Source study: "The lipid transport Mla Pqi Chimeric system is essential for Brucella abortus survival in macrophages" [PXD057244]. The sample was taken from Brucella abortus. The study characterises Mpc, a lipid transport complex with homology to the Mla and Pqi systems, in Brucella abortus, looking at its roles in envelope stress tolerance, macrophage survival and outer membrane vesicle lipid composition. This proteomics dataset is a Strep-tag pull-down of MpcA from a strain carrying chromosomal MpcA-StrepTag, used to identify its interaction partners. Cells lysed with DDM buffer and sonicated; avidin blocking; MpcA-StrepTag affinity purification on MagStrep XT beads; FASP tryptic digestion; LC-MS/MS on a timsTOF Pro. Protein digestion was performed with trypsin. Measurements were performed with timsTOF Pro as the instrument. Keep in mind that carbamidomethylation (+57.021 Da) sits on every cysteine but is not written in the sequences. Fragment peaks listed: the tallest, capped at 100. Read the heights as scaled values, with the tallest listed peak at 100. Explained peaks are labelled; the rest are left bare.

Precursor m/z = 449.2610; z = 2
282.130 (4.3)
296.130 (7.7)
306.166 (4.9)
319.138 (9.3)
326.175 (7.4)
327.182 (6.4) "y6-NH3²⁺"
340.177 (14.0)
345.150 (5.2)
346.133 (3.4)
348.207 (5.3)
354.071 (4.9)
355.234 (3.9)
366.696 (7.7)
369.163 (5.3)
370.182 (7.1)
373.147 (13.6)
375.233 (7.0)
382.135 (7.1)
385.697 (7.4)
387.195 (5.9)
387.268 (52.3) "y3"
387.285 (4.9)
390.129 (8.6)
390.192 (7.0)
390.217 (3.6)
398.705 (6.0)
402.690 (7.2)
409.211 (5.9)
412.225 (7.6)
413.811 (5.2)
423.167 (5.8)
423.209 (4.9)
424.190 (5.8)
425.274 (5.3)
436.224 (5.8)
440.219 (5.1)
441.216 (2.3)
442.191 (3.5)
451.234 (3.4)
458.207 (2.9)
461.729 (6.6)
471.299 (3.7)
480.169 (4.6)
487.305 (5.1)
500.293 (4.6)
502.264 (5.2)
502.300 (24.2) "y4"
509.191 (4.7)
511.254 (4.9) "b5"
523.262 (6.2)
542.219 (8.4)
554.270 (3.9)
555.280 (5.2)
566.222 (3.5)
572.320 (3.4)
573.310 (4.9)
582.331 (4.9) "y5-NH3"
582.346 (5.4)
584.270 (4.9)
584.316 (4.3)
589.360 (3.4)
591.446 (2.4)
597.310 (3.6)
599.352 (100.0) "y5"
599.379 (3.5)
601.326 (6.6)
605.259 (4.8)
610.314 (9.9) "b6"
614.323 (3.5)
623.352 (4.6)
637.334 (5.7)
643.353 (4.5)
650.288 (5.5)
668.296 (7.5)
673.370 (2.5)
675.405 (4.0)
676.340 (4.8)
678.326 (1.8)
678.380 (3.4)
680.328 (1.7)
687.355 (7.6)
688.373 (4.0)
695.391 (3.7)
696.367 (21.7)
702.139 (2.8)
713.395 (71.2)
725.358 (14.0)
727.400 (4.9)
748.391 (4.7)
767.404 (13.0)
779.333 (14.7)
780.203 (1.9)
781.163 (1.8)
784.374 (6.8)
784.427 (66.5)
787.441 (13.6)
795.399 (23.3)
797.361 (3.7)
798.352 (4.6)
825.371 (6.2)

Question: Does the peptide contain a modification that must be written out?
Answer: The answer is no.

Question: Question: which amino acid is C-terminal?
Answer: Arginine, symbol R.

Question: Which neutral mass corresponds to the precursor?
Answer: 896.507 Da, obtained as 2 × (m/z − 1.00728).

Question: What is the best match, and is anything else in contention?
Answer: {"NLAPDVLR": "85%"}

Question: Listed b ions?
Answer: b5 and b6.

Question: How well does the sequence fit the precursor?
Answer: Computed m/z 449.2613, giving -0.6 ppm error.